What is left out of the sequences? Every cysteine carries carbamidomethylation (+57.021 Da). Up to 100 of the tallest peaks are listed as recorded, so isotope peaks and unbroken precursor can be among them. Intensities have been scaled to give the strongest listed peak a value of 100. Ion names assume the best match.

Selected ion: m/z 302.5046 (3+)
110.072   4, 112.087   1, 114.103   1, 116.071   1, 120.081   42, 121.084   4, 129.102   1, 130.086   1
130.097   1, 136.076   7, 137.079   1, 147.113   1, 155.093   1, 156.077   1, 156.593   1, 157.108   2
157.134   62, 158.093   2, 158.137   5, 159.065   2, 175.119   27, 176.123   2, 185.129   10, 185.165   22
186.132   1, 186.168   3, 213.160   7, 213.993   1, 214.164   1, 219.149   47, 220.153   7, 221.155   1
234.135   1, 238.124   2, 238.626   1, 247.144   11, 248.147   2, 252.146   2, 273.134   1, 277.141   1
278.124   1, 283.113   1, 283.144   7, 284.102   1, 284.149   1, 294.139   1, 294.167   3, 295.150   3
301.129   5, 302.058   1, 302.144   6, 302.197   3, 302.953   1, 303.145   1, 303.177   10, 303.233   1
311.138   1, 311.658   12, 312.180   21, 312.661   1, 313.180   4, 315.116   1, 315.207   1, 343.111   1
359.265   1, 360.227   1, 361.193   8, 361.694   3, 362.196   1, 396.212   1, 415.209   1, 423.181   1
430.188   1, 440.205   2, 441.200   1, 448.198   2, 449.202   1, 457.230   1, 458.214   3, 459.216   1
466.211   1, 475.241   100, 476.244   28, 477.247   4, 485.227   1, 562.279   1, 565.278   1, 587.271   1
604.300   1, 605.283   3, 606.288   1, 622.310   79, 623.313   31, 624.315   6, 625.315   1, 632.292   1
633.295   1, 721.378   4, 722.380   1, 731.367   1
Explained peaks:
175.119	y1
312.180	y2
156.593	y2++
475.241	y3
238.124	y3++
622.310	y4
311.658	y4++
721.378	y5
361.193	y5++
185.129	b2
157.108	y1-H2O
158.093	y1-NH3
294.167	y2-H2O
295.150	y2-NH3
457.230	y3-H2O
458.214	y3-NH3
604.300	y4-H2O
605.283	y4-NH3
157.134	a2
185.165	int(LV-CO)
213.160	int(LV)
219.149	int(VF-CO)
247.144	int(VF)
273.134	int(YH-CO)
283.144	int(FY-CO)
301.129	int(YH)
311.138	int(FY)
360.227	int(LVF)
448.198	int(FYH)
110.072	imm H
112.087	imm R-NH3
120.081	imm F
136.076	imm Y
121.084	imm F isotope
137.079	imm Y isotope
158.137	a2 isotope
176.123	y1 isotope
186.132	b2 isotope
186.168	int(LV-CO) isotope
214.164	int(LV) isotope
220.153	int(VF-CO) isotope
221.155	int(VF-CO) 2nd isotope
238.626	y3++ isotope
248.147	int(VF) isotope
284.149	int(FY-CO) isotope
313.180	y2 isotope
361.694	y5++ isotope
362.196	y5++ 2nd isotope
449.202	int(FYH) isotope
459.216	y3-NH3 isotope
476.244	y3 isotope
477.247	y3 2nd isotope
606.288	y4-NH3 isotope
623.313	y4 isotope
624.315	y4 2nd isotope
625.315	y4 3rd isotope
722.380	y5 isotope
Putative peptide: ALVFYHR
Certainty: confident
Modifications: none
Backbone bonds with an ion: 5 of 6
Protein match: Outer dynein arm-docking complex subunit 4 (ODAD4, Q96NG3)
Organism: Homo sapiens
Order not fixed by the main ion series: A1-L2

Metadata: Derived from Homo sapiens. The peptide ions were fragmented by HCD.